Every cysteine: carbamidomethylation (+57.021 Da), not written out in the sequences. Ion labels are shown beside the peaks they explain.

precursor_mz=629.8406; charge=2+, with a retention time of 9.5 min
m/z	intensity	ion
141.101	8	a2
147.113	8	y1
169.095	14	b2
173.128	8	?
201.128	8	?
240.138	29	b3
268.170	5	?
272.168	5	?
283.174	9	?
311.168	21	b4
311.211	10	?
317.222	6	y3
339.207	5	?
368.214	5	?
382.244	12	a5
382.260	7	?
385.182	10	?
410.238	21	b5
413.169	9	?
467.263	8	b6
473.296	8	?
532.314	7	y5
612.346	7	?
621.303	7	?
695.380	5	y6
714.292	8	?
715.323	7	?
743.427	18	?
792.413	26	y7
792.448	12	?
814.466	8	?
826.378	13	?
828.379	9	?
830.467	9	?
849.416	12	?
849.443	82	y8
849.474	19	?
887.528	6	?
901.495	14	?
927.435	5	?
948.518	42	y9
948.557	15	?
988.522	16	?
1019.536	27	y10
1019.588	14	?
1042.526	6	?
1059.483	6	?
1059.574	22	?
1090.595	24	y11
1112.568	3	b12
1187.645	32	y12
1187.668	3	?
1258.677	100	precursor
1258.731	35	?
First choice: APAAVGPYSQGIK
Assignment confidence: 0.99
Could also be: none close
Modified residues: none
Calculated mass: 1257.6717 Da
Error: -4.0 ppm
Explained intensity: 57%
Bond coverage: 10 of 12
Measured neutral mass: 1257.667 Da
Order taken from the database: S9-Q10, G11-I12

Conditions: For digestion, trypsin was used. Spectra from TripleTOF 5600.